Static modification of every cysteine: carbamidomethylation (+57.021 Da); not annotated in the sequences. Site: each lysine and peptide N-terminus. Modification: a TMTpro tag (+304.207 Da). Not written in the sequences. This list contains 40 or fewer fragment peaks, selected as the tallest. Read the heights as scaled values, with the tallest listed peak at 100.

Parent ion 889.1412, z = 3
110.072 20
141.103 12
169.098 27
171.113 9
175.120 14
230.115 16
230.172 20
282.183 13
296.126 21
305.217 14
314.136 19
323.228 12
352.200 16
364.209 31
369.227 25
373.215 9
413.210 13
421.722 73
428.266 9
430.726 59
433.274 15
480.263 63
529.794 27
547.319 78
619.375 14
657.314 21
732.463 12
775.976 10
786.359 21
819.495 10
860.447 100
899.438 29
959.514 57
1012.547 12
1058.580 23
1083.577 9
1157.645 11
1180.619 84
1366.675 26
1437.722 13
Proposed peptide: QNPTDVVVAAGEPAILECQPPR (prob. 99%)
Modifications: only the fixed ones
Elemental formula: C109[13C]7H190N30[15N]2O37S
Theoretical neutral mass: 2664.3866 Da
Explained intensity: 67%
Protein match: Roundabout homolog 2 (Robo2, Q7TPD3)
Position in protein: 137-158
Organism: Mus musculus
Order not shown by the fragments: P3-D5, G11-E12, A14-I15, C18-Q19
Marked peaks: 141.103 (int PA-CO) | 169.098 (int PA) | 171.113 (int VA) | 175.120 (y1) | 282.183 (int PAI) | 296.126 (int PTD-H2O) | 305.217 (intact tag) | 314.136 (int PTD) | 352.200 (y3-NH3) | 369.227 (y3) | 433.274 (b1) | 480.263 (y4-NH3) | 547.319 (b2) | 657.314 (y5) | 786.359 (y6) | 860.447 (b5) | 899.438 (y7) | 959.514 (b6) | 1058.580 (b7) | 1083.577 (y9) | 1157.645 (b8) | 1180.619 (y10) | 1366.675 (y12) | 1437.722 (y13)

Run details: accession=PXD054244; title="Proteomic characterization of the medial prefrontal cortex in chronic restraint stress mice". organism=Mus musculus. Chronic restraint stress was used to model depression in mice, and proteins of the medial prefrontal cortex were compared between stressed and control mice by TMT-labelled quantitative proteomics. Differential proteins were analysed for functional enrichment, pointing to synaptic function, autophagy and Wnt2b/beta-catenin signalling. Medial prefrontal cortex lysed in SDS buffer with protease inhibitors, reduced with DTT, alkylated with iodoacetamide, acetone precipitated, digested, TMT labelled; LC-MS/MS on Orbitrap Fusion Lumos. Experimental condition: material: medial prefrontal cortex. The digestion used trypsin. Instrument: Orbitrap Fusion Lumos.